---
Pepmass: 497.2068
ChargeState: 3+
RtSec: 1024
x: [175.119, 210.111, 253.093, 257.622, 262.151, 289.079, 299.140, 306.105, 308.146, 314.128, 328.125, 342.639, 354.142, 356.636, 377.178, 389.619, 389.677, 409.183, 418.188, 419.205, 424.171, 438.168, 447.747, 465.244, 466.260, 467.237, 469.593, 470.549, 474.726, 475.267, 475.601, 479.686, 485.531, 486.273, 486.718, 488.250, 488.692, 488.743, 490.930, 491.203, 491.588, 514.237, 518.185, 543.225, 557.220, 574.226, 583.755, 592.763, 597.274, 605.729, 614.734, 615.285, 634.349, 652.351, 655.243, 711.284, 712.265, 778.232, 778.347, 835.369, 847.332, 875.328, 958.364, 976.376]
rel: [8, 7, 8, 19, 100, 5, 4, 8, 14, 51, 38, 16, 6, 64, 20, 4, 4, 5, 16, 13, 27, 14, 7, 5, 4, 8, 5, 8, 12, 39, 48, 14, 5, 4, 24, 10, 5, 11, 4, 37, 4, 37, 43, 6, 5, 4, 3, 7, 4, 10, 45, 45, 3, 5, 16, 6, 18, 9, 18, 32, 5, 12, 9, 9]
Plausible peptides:
1. C[Methylthio]RPDHGYTHDSR (99%)
Calculated mass: 1488.5987 Da
Error: -0.1 ppm
Intensity explained: 69%
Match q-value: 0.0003
Source protein: E3 ubiquitin-protein ligase TRIP12 (Trip12, G5E870)
Position in protein: 1916-1927
Organism: Mus musculus
Cleavage: one end was not made by the enzyme
Fragment annotation:
262.151  y2
356.636  b6^2+
614.734  b10^2+
615.285  y5
518.185  b4
328.125  b5^2+
491.203  parent-H2O^3+
514.237  y4
835.369  y7
486.718  y8^2+
377.178  y3
257.622  y4^2+
778.347  y6
712.265  b6
655.243  b5
418.188  y7^2+
438.168  b7^2+
308.146  y5^2+
479.686  b8-H2O^2+
875.328  b7
605.729  b10-H2O^2+
976.376  b8
958.364  b8-H2O
175.119  y1
253.093  internal DH
306.105  b2
592.763  y10^2+
354.142  internal THD
847.332  a7
409.183  y7-H2O^2+
488.692  b8^2+
289.079  b2-NH3
557.220  b9^2+
389.677  y6^2+
597.274  y5-H2O
299.140  y5-H2O^2+
583.755  y10-H2O^2+

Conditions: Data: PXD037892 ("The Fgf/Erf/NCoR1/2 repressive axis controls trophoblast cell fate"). Material from Mus musculus was analysed. Experimental condition: strain: TSGFP trophoblast stem cell line; material: trophoblast stem cells; genotype: Tbl1x-3xFlag overexpression; treatment: PD0325901; dose: 3 µM; extract: anti-FLAG co-immunoprecipitation of nuclear extract, on-bead digest; method: Orbitrap Fusion Lumos. Digestion protease: trypsin. Spectra were acquired by HCD fragmentation.